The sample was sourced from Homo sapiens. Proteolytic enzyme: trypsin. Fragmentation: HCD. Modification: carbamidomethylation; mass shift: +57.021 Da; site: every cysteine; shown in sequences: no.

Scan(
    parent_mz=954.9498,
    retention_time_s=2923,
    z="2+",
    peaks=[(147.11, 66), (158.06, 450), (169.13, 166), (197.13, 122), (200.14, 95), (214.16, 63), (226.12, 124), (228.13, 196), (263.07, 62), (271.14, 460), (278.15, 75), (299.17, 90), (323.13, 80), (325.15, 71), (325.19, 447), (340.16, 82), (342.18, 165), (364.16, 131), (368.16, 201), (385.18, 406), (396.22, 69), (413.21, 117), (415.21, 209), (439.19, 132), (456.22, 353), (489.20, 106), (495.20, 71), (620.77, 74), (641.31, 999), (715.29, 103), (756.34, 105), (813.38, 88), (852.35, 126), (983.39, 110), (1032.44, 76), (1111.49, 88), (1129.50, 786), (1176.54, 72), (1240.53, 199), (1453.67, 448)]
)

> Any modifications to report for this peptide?
Yes, it is modified: carbamylation on the N-terminus.

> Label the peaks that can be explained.
147.11: y1+ | 158.06: b1+ | 169.13: int PV-CO | 197.13: int PV | 200.14: int LN-CO | 226.12: int QP | 228.13: int LN | 271.14: b2+ | 278.15: y2+ | 299.17: int LNA | 325.19: int PVQ | 364.16: int PEH | 368.16: b3-NH3+ | 385.18: b3+ | 396.22: int LNAP | 415.21: y3+ | 439.19: b4-NH3+ | 456.22: b4+ | 489.20: int PFED | 495.20: int PEHM | 620.77: y10-NH3++ | 641.31: y5+ | 715.29: int PFEDPE | 756.34: y6+ | 1032.44: y8+ | 1111.49: y9-H2O+ | 1129.50: y9+ | 1240.53: y10-NH3+ | 1453.67: y12+

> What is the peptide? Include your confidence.
(carb)-NLNAPVQPFEDPEHMK
Posterior probability: 99%

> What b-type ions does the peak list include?
b1, b2, b3 and b4.

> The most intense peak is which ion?
m/z 641.31, ion y5+, the last 5 residues (PEHMK), charge 1+.